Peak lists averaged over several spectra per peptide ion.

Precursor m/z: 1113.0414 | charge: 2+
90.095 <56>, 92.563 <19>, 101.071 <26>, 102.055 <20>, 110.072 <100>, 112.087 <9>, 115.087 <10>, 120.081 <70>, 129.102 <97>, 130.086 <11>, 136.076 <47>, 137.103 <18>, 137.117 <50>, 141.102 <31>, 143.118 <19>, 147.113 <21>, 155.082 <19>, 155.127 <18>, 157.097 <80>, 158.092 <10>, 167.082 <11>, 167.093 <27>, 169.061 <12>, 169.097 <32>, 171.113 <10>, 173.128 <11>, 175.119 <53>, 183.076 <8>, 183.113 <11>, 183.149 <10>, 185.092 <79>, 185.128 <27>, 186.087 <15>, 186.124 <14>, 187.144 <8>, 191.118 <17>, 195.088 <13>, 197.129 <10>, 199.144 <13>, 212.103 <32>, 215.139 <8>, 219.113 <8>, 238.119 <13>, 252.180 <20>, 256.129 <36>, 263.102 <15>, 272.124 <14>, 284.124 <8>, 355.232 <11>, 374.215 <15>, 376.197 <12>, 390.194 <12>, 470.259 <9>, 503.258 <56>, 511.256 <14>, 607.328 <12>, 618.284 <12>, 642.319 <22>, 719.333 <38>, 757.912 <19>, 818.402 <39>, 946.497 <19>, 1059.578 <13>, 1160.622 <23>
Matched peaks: 101.07 (imm. Q), 102.06 (imm. E), 112.09 (imm. R-NH3), 120.08 (imm. F), 157.10 (a2), 158.09 (y1-NH3), 167.08 (b2-H2O), 175.12 (y1), 185.09 (b2), 238.12 (b3-H2O), 256.13 (b3), 374.22 (y3), 503.26 (y4), 618.28 (y5), 719.33 (y6), 818.40 (y7), 946.50 (y8), 1059.58 (y9), 1160.62 (y10)
Hits:
1. SPAFDSIM(ox)AETLKVTDEAQR (99%)
Protein: Periplasmic oligopeptide-binding protein OppA (oppA, P23843)
Position in protein: 469-488

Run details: Organism of origin: Escherichia coli. Fragmentation = HCD.